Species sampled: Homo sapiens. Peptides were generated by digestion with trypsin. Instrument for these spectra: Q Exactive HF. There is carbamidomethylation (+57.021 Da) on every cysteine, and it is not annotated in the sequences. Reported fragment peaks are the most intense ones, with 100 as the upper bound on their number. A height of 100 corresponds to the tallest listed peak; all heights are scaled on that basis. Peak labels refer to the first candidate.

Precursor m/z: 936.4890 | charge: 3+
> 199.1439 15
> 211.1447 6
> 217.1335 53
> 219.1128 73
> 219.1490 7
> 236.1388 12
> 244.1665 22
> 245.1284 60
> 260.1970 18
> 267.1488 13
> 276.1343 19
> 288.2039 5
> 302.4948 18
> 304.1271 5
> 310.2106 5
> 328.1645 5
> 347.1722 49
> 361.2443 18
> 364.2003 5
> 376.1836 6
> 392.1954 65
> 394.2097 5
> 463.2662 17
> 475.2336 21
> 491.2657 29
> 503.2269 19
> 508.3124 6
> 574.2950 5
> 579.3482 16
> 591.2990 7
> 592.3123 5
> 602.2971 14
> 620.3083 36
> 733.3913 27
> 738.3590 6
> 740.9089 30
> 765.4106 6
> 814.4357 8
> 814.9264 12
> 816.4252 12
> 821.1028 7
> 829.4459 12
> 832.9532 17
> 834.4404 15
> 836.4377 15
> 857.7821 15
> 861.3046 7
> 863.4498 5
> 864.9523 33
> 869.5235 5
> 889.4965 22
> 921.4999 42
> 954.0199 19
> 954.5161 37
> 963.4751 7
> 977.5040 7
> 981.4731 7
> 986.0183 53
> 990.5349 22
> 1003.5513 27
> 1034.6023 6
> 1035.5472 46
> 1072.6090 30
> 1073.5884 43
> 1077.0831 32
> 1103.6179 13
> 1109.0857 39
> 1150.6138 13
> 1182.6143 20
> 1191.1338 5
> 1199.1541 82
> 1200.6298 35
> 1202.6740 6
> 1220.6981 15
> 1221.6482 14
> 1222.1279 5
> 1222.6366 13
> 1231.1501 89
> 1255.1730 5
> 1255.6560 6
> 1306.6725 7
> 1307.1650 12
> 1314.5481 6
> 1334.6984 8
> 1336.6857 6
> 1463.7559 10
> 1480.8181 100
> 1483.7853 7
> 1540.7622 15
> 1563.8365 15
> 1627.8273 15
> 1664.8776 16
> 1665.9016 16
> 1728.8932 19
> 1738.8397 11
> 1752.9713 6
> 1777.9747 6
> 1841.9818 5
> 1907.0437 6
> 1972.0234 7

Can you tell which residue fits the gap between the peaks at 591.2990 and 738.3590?
A gap of 147.0600 fits phenylalanine (F), residue mass 147.0684.

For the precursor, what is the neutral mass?
Subtract 1.00728 from the m/z and multiply the result by 3: 2806.445 Da.

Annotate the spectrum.
260.1970 = y2; 361.2443 = y3; 508.3124 = y4; 579.3482 = y5; 765.4106 = y7; 921.4999 = y8; 1034.6023 = y9; 1220.6981 = y11; 1480.8181 = y13; 740.9089 = y13^2; 1627.8273 = y14; 814.4357 = y14^2; 1728.8932 = y15; 864.9523 = y15^2; 1841.9818 = y16; 986.0183 = y17^2; 1035.5472 = y18^2; 1109.0857 = y19^2; 1182.6143 = y20^2; 1231.1501 = y21^2; 821.1028 = y21^3; 219.1128 = b2; 347.1722 = b3; 591.2990 = b5; 738.3590 = b6; 1202.6740 = y11-H2O; 832.9532 = y15-CH4SO^2; 1777.9747 = y16-CH4SO; 954.0199 = y17-CH4SO^2; 977.5040 = y17-NH3^2; 1003.5513 = y18-CH4SO^2; 1077.0831 = y19-CH4SO^2; 1150.6138 = y20-CH4SO^2; 1222.1279 = y21-H2O^2; 1222.6366 = y21-NH3^2; 376.1836 = int FVE; 392.1954 = int PFF; 394.2097 = int FFV; 491.2657 = int PFFV; 620.3083 = int PFFVE; 733.3913 = int PFFVEL; 954.5161 = y17-CH4SO^2 iso1

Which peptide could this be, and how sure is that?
{"AFQPFFVELTM[+15.9949]PYSVIRGEAFTLK": 0.99}